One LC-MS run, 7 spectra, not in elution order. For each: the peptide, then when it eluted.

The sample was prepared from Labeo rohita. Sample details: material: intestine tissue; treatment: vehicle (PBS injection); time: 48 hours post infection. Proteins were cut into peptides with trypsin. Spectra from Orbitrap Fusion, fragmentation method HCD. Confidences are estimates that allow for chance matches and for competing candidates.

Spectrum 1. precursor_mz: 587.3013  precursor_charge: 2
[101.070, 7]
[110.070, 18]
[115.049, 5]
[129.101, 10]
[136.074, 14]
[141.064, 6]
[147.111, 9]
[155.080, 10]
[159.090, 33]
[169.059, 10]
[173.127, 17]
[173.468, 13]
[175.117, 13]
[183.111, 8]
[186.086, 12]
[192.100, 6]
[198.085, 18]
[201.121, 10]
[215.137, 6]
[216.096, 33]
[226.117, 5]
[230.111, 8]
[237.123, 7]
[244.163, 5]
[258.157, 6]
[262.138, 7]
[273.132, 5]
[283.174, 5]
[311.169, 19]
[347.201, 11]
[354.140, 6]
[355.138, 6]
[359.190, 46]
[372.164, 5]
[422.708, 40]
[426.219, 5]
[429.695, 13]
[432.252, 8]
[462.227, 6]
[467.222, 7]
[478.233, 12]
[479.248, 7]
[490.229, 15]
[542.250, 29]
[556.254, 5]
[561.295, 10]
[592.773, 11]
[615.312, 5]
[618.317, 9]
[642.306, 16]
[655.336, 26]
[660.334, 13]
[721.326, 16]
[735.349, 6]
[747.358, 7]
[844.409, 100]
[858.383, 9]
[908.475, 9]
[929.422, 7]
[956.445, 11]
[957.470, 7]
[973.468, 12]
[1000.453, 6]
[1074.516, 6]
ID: VTQGQGLMPDK (99%)
Peak assignments:
| m/z | ion |
|---|---|
| 101.07 | imm(Q) |
| 129.10 | y1-H2O |
| 147.11 | y1 |
| 173.13 | a2 |
| 183.11 | b2-H2O |
| 201.12 | b2 |
| 262.14 | y2 |
| 311.17 | b3-H2O |
| 359.19 | y3 |
| 478.23 | y9-H2O²⁺ |
| 490.23 | y4 |
| 660.33 | y6 |
| 956.45 | y9-NH3 |
| 973.47 | y9 |
| 1074.52 | y10 |
Recorded at 36.2 min

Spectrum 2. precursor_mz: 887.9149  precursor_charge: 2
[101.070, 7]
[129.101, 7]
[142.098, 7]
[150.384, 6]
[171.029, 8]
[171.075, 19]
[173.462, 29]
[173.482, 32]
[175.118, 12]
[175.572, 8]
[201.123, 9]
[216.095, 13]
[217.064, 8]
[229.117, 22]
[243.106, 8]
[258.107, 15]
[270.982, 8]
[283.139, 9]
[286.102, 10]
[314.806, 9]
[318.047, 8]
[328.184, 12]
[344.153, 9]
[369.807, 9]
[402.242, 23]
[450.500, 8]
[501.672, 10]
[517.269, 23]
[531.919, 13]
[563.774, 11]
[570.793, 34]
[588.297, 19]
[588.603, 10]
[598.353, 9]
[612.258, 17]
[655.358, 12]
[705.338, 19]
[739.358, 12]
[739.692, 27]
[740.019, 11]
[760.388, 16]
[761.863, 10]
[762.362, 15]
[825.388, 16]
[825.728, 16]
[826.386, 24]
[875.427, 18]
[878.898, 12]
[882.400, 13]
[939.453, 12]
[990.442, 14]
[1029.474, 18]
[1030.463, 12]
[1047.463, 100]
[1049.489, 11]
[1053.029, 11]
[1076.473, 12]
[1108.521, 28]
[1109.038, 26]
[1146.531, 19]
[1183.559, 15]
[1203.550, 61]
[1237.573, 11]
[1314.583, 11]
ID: VETNQGVGDDTAAN[Deamidated]NIR (95%)
Peak assignments:
| m/z | ion |
|---|---|
| 101.07 | imm(Q) |
| 175.12 | y1 |
| 201.12 | a2 |
| 229.12 | b2 |
| 258.11 | internal AAN[Deamidated] |
| 344.15 | internal TNQ |
| 402.24 | y3 |
| 517.27 | y4 |
| 612.26 | b6-NH3 |
| 760.39 | y7 |
| 878.90 | precursor-H2O²⁺ |
| 990.44 | y9 |
| 1047.46 | y10 |
| 1146.53 | y11 |
| 1203.55 | y12 |
| 1314.58 | y13-NH3 |
Recorded at 37.5 min

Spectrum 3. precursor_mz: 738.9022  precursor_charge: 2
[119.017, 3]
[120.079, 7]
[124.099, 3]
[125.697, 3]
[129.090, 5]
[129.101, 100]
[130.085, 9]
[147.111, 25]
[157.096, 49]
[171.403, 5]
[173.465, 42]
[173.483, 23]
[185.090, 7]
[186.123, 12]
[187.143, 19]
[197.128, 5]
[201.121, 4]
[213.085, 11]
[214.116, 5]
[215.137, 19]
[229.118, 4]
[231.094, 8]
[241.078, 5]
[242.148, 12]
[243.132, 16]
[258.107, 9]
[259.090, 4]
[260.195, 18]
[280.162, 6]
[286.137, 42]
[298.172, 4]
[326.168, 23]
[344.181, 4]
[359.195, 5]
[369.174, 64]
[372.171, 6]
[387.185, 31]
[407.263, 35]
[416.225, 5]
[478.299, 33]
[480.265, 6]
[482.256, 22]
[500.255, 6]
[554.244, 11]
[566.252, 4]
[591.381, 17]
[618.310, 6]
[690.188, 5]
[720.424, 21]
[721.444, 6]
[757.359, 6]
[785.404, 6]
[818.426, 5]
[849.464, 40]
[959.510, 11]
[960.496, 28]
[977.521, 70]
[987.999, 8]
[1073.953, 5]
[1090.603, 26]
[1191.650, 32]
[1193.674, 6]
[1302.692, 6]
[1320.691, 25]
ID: [Carbamyl]-IETLQEEIAFLK (90%)
Peak assignments:
| m/z | ion |
|---|---|
| 120.08 | imm(F) |
| 129.10 | a1 |
| 130.09 | y1-NH3 |
| 147.11 | y1 |
| 157.10 | b1 |
| 187.14 | internal TL-CO |
| 197.13 | internal TL-H2O |
| 213.09 | internal ET-H2O |
| 215.14 | internal TL |
| 231.09 | internal ET |
| 241.08 | internal EE-H2O |
| 242.15 | internal LQ |
| 243.13 | internal EI |
| 258.11 | internal QE |
| 259.09 | internal EE |
| 260.20 | y2 |
| 286.14 | b2 |
| 326.17 | internal ETL-H2O |
| 344.18 | internal ETL |
| 369.17 | b3-H2O |
| 372.17 | internal EEI |
| 387.19 | b3 |
| 407.26 | y3 |
| 478.30 | y4 |
| 482.26 | b4-H2O |
| 591.38 | y5 |
| 720.42 | y6 |
| 757.36 | b6 |
| 849.46 | y7 |
| 959.51 | y8-H2O |
| 960.50 | y8-NH3 |
| 977.52 | y8 |
| 1090.60 | y9 |
| 1191.65 | y10 |
| 1302.69 | y11-H2O |
| 1320.69 | y11 |
Recorded at 102.4 min

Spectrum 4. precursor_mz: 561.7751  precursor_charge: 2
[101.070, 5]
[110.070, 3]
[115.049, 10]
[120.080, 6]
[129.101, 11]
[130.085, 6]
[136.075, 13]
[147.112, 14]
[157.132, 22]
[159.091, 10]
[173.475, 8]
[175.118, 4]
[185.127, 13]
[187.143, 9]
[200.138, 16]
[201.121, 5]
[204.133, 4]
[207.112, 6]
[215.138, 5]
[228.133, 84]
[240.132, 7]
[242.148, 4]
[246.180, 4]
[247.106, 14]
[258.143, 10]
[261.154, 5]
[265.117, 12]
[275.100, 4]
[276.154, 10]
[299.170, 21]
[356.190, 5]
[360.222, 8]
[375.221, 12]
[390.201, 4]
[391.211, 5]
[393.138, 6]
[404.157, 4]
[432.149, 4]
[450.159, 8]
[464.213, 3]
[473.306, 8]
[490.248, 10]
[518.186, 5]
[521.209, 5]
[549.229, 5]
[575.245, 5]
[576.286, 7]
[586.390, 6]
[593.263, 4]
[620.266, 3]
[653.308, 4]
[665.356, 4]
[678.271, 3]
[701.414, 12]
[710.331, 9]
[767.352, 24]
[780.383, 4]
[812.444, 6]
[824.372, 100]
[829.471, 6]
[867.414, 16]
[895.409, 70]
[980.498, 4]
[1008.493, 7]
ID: [Carbamyl]-ALAGGGYDVEK (85%)
Peak assignments:
| m/z | ion |
|---|---|
| 115.05 | b1 |
| 129.10 | y1-H2O |
| 130.09 | y1-NH3 |
| 136.08 | imm(Y) |
| 147.11 | y1 |
| 157.13 | internal LA-CO |
| 185.13 | internal LA |
| 200.14 | a2 |
| 228.13 | b2 |
| 242.15 | internal LAG |
| 258.14 | y2-H2O |
| 276.15 | y2 |
| 299.17 | b3 |
| 356.19 | b4 |
| 375.22 | y3 |
| 393.14 | internal GGYD |
| 490.25 | y4 |
| 653.31 | y5 |
| 710.33 | y6 |
| 767.35 | y7 |
| 824.37 | y8 |
| 895.41 | y9 |
| 1008.49 | y10 |
Recorded at 59.5 min

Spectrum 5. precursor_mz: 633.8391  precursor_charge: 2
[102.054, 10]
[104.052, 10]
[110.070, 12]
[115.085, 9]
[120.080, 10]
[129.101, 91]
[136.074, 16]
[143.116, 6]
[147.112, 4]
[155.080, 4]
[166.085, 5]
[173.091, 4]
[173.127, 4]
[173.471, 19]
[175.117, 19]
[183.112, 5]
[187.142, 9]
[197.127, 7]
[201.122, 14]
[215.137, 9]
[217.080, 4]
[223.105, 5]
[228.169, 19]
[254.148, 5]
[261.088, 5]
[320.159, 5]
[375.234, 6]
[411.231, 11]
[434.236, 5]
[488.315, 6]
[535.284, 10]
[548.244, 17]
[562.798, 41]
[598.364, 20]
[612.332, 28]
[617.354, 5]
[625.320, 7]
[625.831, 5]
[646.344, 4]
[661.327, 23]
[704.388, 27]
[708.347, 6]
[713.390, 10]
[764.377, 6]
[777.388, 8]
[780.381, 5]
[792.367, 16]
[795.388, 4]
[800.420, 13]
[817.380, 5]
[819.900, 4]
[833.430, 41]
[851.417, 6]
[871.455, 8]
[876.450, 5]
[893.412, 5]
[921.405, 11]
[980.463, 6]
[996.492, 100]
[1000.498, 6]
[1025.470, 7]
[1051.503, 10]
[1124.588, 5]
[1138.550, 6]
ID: [Carbamyl]-VKYESELSIR (90%)
Peak assignments:
| m/z | ion |
|---|---|
| 102.05 | imm(E) |
| 115.09 | a1 |
| 136.07 | imm(Y) |
| 175.12 | y1 |
| 254.15 | b2-NH3 |
| 375.23 | y3 |
| 434.24 | b3 |
| 488.32 | y4 |
| 562.80 | y9²⁺ |
| 617.35 | y5 |
| 625.32 | precursor-NH3²⁺ |
| 704.39 | y6 |
| 833.43 | y7 |
| 996.49 | y8 |
| 1124.59 | y9 |
Recorded at 57.9 min

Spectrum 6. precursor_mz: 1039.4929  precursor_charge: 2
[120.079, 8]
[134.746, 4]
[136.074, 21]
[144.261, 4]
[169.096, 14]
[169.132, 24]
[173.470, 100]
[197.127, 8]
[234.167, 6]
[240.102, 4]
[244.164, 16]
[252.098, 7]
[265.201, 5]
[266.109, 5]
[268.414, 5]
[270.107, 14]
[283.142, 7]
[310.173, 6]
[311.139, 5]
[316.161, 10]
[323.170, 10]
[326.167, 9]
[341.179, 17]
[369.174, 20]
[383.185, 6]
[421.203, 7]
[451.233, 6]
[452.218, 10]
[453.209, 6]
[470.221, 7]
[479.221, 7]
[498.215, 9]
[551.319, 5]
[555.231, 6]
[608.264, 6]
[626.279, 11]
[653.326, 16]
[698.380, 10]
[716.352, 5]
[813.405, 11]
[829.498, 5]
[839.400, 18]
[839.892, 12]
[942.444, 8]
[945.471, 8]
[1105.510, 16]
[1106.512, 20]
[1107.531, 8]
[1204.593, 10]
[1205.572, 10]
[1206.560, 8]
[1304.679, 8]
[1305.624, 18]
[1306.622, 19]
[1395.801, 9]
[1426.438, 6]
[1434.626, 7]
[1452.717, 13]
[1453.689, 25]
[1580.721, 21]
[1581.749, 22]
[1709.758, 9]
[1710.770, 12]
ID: N[Deamidated]GPVEGAFTVYEDFLQYK (98%)
Peak assignments:
| m/z | ion |
|---|---|
| 120.08 | imm(F) |
| 136.07 | imm(Y) |
| 252.10 | b3-H2O |
| 270.11 | b3 |
| 310.17 | y2 |
| 326.17 | internal PVE |
| 341.18 | a4 |
| 369.17 | b4 |
| 421.20 | y3-NH3 |
| 470.22 | a5 |
| 498.22 | b5 |
| 551.32 | y4 |
| 555.23 | b6 |
| 608.26 | b7-H2O |
| 626.28 | b7 |
| 653.33 | y10²⁺ |
| 698.38 | y5 |
| 813.41 | y6 |
| 942.44 | y7 |
| 1105.51 | y8 |
| 1106.51 | y8 13C |
| 1204.59 | y9 |
| 1305.62 | y10 |
| 1306.62 | y10 13C |
| 1452.72 | y11 |
| 1580.72 | y13 |
| 1709.76 | y14 |
| 1710.77 | y14 13C |
Recorded at 102.4 min

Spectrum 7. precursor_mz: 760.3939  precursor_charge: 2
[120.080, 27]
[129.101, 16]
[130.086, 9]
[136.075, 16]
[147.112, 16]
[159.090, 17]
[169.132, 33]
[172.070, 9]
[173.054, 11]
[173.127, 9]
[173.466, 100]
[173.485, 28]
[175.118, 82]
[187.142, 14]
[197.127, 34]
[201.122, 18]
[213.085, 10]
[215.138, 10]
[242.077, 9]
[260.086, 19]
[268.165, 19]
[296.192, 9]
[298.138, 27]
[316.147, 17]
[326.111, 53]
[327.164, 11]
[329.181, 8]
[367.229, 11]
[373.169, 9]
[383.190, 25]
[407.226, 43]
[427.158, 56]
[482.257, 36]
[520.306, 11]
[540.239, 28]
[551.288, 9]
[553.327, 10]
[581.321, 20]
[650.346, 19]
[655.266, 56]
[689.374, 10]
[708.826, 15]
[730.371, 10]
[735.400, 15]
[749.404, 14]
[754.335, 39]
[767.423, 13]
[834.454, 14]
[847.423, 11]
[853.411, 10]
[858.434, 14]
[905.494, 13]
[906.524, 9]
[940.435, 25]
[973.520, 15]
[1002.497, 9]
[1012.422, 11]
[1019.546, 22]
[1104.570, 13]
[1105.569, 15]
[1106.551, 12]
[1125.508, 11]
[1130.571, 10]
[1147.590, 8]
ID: [Carbamyl]-ESLQNAVTNLPYK (85%)
Peak assignments:
| m/z | ion |
|---|---|
| 129.10 | y1-H2O |
| 130.09 | y1-NH3 |
| 136.08 | imm(Y) |
| 147.11 | y1 |
| 173.05 | b1 |
| 242.08 | b2-H2O |
| 260.09 | b2 |
| 373.17 | b3 |
| 407.23 | y3 |
| 520.31 | y4 |
| 735.40 | y6 |
| 905.49 | y8 |
| 1019.55 | y9 |
| 1130.57 | y10-NH3 |
Recorded at 80.5 min